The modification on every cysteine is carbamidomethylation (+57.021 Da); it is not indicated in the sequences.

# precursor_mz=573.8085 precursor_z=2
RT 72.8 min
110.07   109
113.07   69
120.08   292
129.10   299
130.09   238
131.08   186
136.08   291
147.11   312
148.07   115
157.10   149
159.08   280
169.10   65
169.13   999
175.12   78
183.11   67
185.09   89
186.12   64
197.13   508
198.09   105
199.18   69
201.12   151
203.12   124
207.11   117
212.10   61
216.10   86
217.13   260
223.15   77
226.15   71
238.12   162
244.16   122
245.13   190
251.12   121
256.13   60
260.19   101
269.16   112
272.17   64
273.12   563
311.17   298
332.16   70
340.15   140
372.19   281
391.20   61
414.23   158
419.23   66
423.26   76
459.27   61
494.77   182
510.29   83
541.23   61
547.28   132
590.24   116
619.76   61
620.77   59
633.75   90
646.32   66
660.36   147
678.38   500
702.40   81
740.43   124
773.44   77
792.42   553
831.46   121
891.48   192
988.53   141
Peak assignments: 147.11: y1 +K, 260.19: y2 +L, 423.26: y3 +Y, 510.29: y4 +S, 678.38: y6 +PA, 792.42: y7 +N, 891.48: y8 +V, 988.53: y9 +P, 494.77: y9^2+, 159.08: b2 +GT, 256.13: b3 +P, 129.10: y1-H2O, 130.09: y1-NH3, 660.36: y6-H2O, 238.12: b3-H2O, 131.08: a2, 311.17: internal-PVN, 136.08: imm Y
Top candidate: GTPVNPASYLK (very strong)
Modified residues: none | Molecular formula: C52H83N13O16 | Calculated mass: 1145.6081 Da | Precursor error: -4.9 ppm | Explained intensity: 38% | Neutral mass: 1145.602 Da | Order taken from the database: G1-T2, P6-A7

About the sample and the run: Protein cleavage by trypsin. Instrument and fragmentation method: Q Exactive, HCD.